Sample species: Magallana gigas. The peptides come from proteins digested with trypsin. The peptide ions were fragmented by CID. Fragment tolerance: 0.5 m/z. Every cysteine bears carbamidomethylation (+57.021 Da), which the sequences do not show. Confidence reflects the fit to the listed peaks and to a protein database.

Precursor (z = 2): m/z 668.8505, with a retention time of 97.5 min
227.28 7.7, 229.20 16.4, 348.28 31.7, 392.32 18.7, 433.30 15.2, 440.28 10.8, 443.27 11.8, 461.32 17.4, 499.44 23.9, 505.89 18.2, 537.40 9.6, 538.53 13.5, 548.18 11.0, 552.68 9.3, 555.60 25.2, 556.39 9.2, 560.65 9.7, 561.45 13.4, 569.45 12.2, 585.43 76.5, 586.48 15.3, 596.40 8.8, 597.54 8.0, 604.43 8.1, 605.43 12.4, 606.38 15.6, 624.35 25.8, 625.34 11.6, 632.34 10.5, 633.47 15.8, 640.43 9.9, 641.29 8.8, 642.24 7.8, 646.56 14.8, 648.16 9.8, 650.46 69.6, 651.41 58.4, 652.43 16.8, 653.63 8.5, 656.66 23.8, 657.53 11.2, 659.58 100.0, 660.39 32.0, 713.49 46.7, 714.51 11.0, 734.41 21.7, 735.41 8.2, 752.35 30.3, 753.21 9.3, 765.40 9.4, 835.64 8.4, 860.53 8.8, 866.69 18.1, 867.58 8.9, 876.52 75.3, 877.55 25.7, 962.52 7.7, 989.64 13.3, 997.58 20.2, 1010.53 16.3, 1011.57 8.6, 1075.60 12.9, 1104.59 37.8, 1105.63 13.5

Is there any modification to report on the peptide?
No, none.

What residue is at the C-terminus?
It is arginine (R).

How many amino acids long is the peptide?
The peptide is 11 residues long.

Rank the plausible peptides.
TMDIYQPILSR
P(correct): 0.99
Other contenders: none in contention

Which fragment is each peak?
348.28 -> b3, 433.30 -> a4, 443.27 -> b4-H2O, 461.32 -> b4, 585.43 -> y5, 586.48 -> y5 isotope, 606.38 -> b5-H2O, 624.35 -> b5, 625.34 -> b5 isotope, 659.58 -> precursor-H2O(2+), 713.49 -> y6, 714.51 -> y6 isotope, 734.41 -> b6-H2O, 735.41 -> b6-H2O isotope, 752.35 -> b6, 753.21 -> b6 isotope, 876.52 -> y7, 877.55 -> y7 isotope, 962.52 -> b8, 989.64 -> y8, 1075.60 -> b9, 1104.59 -> y9, 1105.63 -> y9 isotope